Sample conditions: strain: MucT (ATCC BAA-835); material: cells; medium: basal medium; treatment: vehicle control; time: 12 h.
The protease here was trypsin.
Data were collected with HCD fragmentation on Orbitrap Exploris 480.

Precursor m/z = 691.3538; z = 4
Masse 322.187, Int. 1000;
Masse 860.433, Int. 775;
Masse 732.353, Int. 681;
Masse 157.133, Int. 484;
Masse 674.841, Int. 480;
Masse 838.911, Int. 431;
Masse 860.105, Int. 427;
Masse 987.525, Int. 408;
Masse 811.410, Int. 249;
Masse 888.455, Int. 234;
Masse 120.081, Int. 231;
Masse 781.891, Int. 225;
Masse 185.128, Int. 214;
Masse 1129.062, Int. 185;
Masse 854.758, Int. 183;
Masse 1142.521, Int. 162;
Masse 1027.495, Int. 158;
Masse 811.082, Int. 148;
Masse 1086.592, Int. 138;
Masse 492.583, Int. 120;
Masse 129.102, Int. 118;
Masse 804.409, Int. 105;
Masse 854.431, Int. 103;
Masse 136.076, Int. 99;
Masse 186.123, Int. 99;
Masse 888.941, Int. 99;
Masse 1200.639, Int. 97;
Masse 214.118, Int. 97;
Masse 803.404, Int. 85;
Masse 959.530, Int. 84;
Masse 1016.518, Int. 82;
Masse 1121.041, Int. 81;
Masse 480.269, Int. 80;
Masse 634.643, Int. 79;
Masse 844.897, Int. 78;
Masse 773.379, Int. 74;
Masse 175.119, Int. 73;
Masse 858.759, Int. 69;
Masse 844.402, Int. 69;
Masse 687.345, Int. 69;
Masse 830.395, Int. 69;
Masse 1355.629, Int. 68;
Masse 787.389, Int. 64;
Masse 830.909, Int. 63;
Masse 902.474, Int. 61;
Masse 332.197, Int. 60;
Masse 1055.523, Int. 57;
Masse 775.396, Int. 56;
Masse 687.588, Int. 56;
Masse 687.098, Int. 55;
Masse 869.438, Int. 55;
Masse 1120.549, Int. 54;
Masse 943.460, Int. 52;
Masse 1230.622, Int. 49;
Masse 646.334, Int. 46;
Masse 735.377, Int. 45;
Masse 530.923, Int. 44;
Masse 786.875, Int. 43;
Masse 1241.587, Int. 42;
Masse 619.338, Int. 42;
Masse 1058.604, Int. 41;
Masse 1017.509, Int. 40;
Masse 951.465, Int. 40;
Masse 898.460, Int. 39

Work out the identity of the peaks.
175.12 -> y1 | 322.19 -> y2 | 646.33 -> y10²⁺ | 674.84 -> y11²⁺ | 732.35 -> y12²⁺ | 781.89 -> y13²⁺ | 838.91 -> y14²⁺ | 773.38 -> y20³⁺ | 811.08 -> y21³⁺ | 860.11 -> y22³⁺ | 185.13 -> b2 | 332.20 -> b3 | 888.46 -> b8 | 987.53 -> b9 | 1086.59 -> b10 | 1200.64 -> b11 | 830.40 -> y14-NH3²⁺ | 157.13 -> a2 | 959.53 -> a9 | 1058.60 -> a10 | 687.10 -> prec-NH3⁴⁺ | 186.12 -> internal VN-CO | 214.12 -> internal VN | 120.08 -> Imm-F | 136.08 -> Imm-Y | 687.35 -> prec-NH3⁴⁺ isotope | 811.41 -> y21³⁺ isotope | 860.43 -> y22³⁺ isotope

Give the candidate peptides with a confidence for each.
ALFLDRDGVVNVDGGYVHRIEDFR (0.99)

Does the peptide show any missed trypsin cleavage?
n = 2; after R6 and R19.

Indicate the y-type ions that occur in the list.
y1, y2, y10, y11, y12, y13, y14, y20, y21 and y22.

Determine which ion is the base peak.
m/z 322.187 is identified as y2, representing the last 2 residues (FR), charge 1+.

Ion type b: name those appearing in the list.
b2, b3, b8, b9, b10 and b11.